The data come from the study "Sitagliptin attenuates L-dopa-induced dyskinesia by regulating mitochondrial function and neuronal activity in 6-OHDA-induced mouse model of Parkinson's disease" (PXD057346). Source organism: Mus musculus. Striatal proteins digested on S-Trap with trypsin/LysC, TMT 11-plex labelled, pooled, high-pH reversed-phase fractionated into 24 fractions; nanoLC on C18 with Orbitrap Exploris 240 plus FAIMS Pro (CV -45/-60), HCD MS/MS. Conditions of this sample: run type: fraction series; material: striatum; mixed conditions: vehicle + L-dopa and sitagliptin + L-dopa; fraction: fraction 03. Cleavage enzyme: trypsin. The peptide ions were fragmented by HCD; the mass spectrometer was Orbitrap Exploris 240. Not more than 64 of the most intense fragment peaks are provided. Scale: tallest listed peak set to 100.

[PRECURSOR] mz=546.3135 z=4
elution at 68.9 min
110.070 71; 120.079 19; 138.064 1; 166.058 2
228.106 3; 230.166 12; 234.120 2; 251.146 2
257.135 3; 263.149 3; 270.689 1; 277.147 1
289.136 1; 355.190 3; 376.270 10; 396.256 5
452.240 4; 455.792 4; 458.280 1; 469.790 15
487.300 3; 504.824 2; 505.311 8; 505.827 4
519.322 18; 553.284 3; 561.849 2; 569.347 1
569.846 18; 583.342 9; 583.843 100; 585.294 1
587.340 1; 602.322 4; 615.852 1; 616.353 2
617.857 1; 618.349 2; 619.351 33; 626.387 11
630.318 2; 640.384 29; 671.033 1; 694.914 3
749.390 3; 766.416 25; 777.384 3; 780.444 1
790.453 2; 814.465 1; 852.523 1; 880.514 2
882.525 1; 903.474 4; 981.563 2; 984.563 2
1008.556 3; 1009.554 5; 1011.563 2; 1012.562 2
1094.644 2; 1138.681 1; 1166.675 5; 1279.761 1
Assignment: (tmt)-FGK(tmt)FVEIHFNEK(tmt)
P(correct): 0.99
Theoretical neutral mass: 2181.2555 Da; Intensity explained: 75%; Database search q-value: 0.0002; Organism: Mus musculus; Neutral mass: 2181.225 Da; Order taken from the database: F1-K3
Assigned peaks: 110.07: H immonium | 120.08: F immonium | 230.17: intact tag | 251.15: internal-IH | 376.27: y(1) | 396.26: b(3)++ | 452.24: y(5)++ | 469.79: b(4)++ | 487.30: y(2)-H2O | 505.31: y(2) | 519.32: b(5)++ | 583.84: b(6)++ | 602.32: y(3)-NH3 | 619.35: y(3) | 640.38: b(7)++ | 749.39: y(4)-NH3 | 766.42: y(4) | 903.47: y(5) | 1138.68: a(6) | 1166.68: b(6) | 1279.76: b(7)